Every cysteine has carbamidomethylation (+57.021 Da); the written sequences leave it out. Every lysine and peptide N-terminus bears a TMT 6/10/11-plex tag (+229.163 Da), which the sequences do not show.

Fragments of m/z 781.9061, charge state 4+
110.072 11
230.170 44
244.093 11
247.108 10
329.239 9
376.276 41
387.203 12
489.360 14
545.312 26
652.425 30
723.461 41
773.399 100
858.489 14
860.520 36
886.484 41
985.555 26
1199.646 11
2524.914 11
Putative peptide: VSEGNGLVVDQYTDSLETQHAYIK - 0.90
Modified residues: only the fixed ones
Calculated mass: 3123.6130 Da
Share of listed intensity explained: 93%
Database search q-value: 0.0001
Source protein: Fibrinogen beta chain (fgb, Q6NYE1)
Position in protein: 156-179
Organism: Danio rerio
Measured neutral mass: 3123.595 Da
Order not fixed by the main ion series: S2-E3, G4-G6, V9-D10, Q11-Q19
Explained peaks: 110.07 [Imm-H], 230.17 [whole tag], 244.09 [int(DQ)], 329.24 [b1+], 376.28 [y1+], 489.36 [y2+], 545.31 [b3+], 652.43 [y3+], 723.46 [y4+], 773.40 [b6+], 858.49 [a7+], 860.52 [y5+], 886.48 [b7+], 985.56 [b8+], 1199.65 [b10+]

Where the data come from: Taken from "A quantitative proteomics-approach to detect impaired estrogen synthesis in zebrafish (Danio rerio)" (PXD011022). Sample species: Danio rerio. The sample: material: liver; time: 21 days exposure. Proteins were subjected to digestion with trypsin. Instrument used: Q Exactive.